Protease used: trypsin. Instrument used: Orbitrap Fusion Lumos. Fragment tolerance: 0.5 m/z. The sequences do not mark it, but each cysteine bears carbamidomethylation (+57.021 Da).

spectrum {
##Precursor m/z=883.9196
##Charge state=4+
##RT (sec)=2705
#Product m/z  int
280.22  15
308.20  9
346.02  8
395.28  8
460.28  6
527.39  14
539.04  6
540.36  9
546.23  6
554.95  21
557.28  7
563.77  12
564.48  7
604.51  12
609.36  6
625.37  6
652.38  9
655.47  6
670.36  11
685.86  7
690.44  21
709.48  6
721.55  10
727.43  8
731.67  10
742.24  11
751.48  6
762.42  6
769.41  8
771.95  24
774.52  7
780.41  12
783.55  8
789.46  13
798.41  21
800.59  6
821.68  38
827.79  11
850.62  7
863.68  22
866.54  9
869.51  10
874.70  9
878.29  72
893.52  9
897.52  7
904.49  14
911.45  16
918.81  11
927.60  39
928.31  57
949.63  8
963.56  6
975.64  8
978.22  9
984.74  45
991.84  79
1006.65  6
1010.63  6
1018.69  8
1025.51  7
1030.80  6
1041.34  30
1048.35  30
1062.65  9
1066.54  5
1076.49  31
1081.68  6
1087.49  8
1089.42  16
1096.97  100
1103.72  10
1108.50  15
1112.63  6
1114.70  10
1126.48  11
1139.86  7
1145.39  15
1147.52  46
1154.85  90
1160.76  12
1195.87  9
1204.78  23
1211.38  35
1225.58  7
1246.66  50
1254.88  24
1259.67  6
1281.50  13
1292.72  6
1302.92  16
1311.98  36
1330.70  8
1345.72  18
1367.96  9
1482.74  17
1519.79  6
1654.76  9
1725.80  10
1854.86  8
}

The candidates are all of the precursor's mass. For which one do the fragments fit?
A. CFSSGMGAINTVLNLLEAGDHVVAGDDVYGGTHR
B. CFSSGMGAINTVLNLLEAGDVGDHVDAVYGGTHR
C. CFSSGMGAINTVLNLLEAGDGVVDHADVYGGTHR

Candidate A. Matched b and y ion counts: 34 for A, 31 for B and 32 for C.

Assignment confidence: secure, 99%
Interpreted peaks: 1154.85 y22++, 928.31 y18++, 1246.66 y12, 1147.52 y11, 984.74 y19++, 1311.98 y25++, 1076.49 y10, 1041.34 y20++, 1254.88 y24++, 863.68 y17++, 798.41 b8, 690.44 y6, 1345.72 y13, 1482.74 y14, 1302.92 y25-H2O++, 911.45 b9, 1108.50 b11-H2O, 280.22 a2, 527.39 y5, 904.49 y8, 789.46 y7, 780.41 b8-H2O, 563.77 b11++, 670.36 b6, 1126.48 b11, 1725.80 y17, 1654.76 y16, 893.52 b9-H2O, 308.20 b2, 975.64 y19-H2O++, 783.55 b15++, 346.02 y6++, 1854.86 y18, 727.43 b7, 1025.51 b10, 1225.58 b12, 539.04 y10++